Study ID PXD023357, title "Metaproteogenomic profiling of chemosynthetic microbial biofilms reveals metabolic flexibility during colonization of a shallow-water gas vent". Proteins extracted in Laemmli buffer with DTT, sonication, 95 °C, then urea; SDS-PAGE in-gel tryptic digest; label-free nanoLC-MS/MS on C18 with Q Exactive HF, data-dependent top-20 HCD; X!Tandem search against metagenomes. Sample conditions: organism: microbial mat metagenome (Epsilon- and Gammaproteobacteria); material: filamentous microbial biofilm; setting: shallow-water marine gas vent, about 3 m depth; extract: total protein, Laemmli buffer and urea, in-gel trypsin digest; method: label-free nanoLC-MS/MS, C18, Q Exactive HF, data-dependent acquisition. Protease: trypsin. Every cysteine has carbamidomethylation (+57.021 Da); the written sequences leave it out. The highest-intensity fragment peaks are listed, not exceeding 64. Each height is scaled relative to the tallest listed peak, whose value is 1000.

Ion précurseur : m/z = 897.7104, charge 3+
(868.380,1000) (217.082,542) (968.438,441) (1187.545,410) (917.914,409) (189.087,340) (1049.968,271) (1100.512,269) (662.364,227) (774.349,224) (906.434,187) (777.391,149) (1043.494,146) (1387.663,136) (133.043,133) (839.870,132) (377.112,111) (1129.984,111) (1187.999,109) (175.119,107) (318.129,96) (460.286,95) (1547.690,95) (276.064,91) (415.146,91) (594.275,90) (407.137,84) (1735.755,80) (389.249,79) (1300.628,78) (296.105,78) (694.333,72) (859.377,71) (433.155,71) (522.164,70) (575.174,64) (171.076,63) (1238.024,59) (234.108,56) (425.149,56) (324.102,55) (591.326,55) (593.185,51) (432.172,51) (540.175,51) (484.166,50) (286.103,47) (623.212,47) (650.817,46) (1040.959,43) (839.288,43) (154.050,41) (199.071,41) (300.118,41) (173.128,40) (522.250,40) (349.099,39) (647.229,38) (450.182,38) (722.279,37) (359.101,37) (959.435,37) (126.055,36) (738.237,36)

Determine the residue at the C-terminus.
R, arginine.

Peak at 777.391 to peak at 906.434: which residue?
The residue mass of glutamate (E) is 129.043, which matches the gap of 129.043.

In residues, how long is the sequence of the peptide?
A total of 24 residues.

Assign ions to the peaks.
175.119,y1
389.249,y3
460.286,y4
591.326,y5
662.364,y6
777.391,y7
906.434,y8
1043.494,y9
522.250,y9++
1100.512,y10
1187.545,y11
594.275,y11++
1300.628,y12
650.817,y12++
839.870,y15++
359.101,TDC-H2O internal
377.112,TDC internal
407.137,CYT-H2O internal
425.149,CYT internal
540.175,TDCY internal
133.043,immonium C(cam)

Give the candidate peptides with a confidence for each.
AETDCYTTAM[+15.9949]CALSGHEDAMATIR (prob. 0.99)

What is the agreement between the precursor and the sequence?
The computed m/z is 897.7100; the error is therefore +0.5 ppm.

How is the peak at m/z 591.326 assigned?
m/z 591.326 = y5; the last 5 residues (MATIR), charge 1+.

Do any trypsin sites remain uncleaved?
It has none.